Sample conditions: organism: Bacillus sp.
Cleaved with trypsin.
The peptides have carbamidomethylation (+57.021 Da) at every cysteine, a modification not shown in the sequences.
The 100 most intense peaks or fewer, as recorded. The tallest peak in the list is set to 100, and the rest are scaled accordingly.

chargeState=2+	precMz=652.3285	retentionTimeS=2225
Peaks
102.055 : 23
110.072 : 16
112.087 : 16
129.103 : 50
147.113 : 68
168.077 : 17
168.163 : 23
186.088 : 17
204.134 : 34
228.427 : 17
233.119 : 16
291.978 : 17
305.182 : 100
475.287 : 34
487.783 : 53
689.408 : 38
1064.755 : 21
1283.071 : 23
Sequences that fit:
#1 QGENADTLGLTGK (99%)
Order not fixed by the main ion series: Q1-G2, E3-L8, G9-L10
Assignments: E immonium at 102.055, y1-H2O+ at 129.103, y1+ at 147.113, b2-H2O+ at 168.077, b2+ at 186.088, y2+ at 204.134, y3+ at 305.182, y5+ at 475.287